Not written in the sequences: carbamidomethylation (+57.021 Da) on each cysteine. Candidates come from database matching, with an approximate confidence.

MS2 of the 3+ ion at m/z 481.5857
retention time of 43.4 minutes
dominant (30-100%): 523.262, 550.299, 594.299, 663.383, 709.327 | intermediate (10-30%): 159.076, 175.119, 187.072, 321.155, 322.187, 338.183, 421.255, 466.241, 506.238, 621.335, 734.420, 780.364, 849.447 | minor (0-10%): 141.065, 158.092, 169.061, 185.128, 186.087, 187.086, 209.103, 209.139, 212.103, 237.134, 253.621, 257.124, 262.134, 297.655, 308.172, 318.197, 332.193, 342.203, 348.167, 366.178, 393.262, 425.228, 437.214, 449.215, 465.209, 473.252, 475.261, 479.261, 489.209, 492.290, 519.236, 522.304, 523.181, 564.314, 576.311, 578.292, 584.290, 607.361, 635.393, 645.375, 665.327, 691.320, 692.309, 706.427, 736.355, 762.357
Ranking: {"IAHVELADAGQYR": "99%"}
Mods: none | Precursor mass error: +2.7 ppm | Bonds covered: 12 of 12 | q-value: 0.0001 | Source protein: Basement membrane-specific heparan sulfate proteoglycan core protein (Hspg2, Q05793) | Protein positions: 2863-2875 | Organism: Mus musculus | Measured neutral mass: 1441.735 Da | Order not fixed by the main ion series: none
Labelled peaks:
mz,ion
158.09,y1-NH3
159.08,int AD-CO
175.12,y1
185.13,b2
186.09,int GQ
187.07,int AD
209.10,int AH
209.14,int HV-CO
237.13,int HV
253.62,y4-NH3²⁺
257.12,int AGQ
262.13,y4²⁺
297.66,y5²⁺
308.17,int AHV
321.16,y2-NH3
322.19,b3
332.19,b6²⁺
338.18,y2
342.20,int VEL
348.17,int HVE-H2O
366.18,int HVE
393.26,a4
421.26,b4
425.23,b8²⁺
437.21,int AHVE
449.22,y3-NH3
466.24,y3
479.26,int HVEL
506.24,y4-NH3
522.30,a5
523.26,y4
550.30,b5
594.30,y5
645.38,b6-H2O
663.38,b6
665.33,y12²⁺
691.32,y6-H2O
706.43,a7
709.33,y6
734.42,b7
762.36,y7-H2O
780.36,y7
849.45,b8

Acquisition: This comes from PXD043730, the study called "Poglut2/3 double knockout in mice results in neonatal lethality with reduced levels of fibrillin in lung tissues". Taxonomy: Mus musculus. Digestion was done with trypsin. Mass spectrometer Q Exactive, fragmentation HCD.